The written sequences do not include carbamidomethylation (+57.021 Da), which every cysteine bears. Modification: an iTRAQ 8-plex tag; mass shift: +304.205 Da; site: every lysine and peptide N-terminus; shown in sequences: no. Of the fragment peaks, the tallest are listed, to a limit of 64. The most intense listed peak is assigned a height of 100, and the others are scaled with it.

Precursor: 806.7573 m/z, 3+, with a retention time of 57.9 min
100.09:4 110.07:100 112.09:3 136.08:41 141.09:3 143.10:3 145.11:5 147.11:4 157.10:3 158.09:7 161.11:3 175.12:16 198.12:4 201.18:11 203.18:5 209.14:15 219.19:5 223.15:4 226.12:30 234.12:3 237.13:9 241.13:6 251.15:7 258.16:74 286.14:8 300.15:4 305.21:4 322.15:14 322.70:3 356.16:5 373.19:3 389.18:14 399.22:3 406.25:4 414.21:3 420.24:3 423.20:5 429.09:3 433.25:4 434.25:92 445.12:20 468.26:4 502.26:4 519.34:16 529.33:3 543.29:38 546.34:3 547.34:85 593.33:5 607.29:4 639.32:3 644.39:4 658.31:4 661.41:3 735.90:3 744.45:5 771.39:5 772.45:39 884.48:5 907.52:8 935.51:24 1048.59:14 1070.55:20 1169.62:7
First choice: EIPQYLHVGEIIDGIDM[+15.9949]R, high, 99%
Modified residues: oxidation on M17; Formula: C100[13C]7H172N27[15N]O33S; Calculated monoisotopic mass: 2417.2568 Da; Precursor mass error: -2.8 ppm; Source protein: hyaluronoglucosaminidase (Cemip2, A0A0G2JZA7); Protein positions: 465-482; Precursor neutral mass: 2417.250 Da
Fragment matches: {"imm H": 110.07, "imm R-NH3": 112.09, "imm Y": 136.08, "internal VG": 157.10, "y1-NH3": 158.09, "y1": 175.12, "internal PQ-CO": 198.12, "internal HV-CO": 209.14, "internal LH-CO": 223.15, "internal PQ": 226.12, "internal HV": 237.13, "internal LH": 251.15, "y2-CH4SO": 258.16, "internal VGE": 286.14, "internal GEI": 300.15, "cleaved tag": 305.21, "y2": 322.15, "y3-CH4SO": 373.19, "internal PQY": 389.18, "internal VGEI": 399.22, "a1": 406.25, "internal YLH": 414.21, "internal HVGE": 423.20, "b1": 434.25, "internal IPQY": 502.26, "a2": 519.34, "b2-H2O": 529.33, "y5-CH4SO": 543.29, "b2": 547.34, "b7++": 593.33, "y5": 607.29, "internal PQYLH": 639.32, "b3": 644.39, "y6-CH4SO": 658.31, "b10++": 735.90, "a4": 744.45, "y7-CH4SO": 771.39, "b4": 772.45, "y8-CH4SO": 884.48, "a5": 907.52, "b5": 935.51, "b6": 1048.59, "y10-CH4SO": 1070.55, "y11-CH4SO": 1169.62}

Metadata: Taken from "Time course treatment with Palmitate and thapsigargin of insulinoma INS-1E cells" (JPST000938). Biological source: Rattus rattus. Sample details: material: INS-1E insulinoma cells; strain: INS-1E. Enzyme used for proteolysis: trypsin. The mass spectrometer used was LTQ Orbitrap Velos, with HCD as the fragmentation method.